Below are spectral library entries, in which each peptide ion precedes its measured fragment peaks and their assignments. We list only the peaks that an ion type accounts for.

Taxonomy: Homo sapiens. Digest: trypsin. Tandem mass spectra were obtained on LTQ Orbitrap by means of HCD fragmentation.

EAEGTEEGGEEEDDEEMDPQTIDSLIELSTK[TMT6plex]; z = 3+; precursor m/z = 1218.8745
187.071 4 internal-EG
187.144 5 internal-TI-CO
198.123 5 internal-PQ-CO
201.087 4 b2
201.123 2 internal-SL
203.065 3 internal-DS
212.103 2 internal-QT-H2O
215.138 5 internal-TI
226.118 28 internal-PQ
230.113 3 internal-QT
230.170 14 tag ion
243.133 6 internal-IE
244.093 3 internal-EGG
259.092 9 internal-EE
298.139 7 internal-IDS-H2O
309.155 41 internal-PQT-H2O
312.118 2 b3-H2O
316.149 6 internal-IDS
327.166 20 internal-PQT
330.165 3 internal-TID
341.145 6 internal-DPQ
376.275 55 y1
429.234 5 internal-IDSL
440.248 5 internal-PQTI
442.193 6 internal-DPQT
459.311 2 y2-H2O
470.188 10 b5-H2O
477.322 58 y2
489.144 3 internal-EEDD
546.344 4 y3-H2O
555.276 19 internal-PQTID
564.354 100 y3
599.232 7 b6-H2O
617.241 4 b6
642.309 5 internal-PQTIDS
677.438 58 y4
728.272 5 b7-H2O
785.292 4 b8-H2O
788.468 9 y5-H2O
806.480 72 y5
828.472 3 y13-H2O++
842.312 4 b9-H2O
901.554 4 y6-H2O
919.565 56 y6
971.361 3 b10-H2O
989.366 4 b10
1032.645 11 y7
1118.403 4 b11
1119.678 13 y8
1216.693 4 y9-H2O
1234.705 33 y9
1347.795 7 y10
1448.834 6 y11
Probability correct: 0.99

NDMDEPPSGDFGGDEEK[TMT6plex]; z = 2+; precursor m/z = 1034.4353
104.053 2 immonium M
230.077 13 b2
230.170 9 tag ion
282.145 3 internal-PPS
357.140 10 internal-PSGD
361.118 7 b3
376.277 15 y1
454.194 9 internal-PPSGD
458.135 2 b4-H2O
476.146 3 b4
505.321 7 y2
634.360 13 y3
683.818 20 y11++
723.341 5 y12-H2O++
732.345 100 y12++
749.391 3 y4
806.406 7 y5
863.432 20 y6
1010.495 16 y7
1125.530 4 y8
1182.548 11 y9
1366.634 14 y11
1463.675 5 y12
Probability correct: 0.99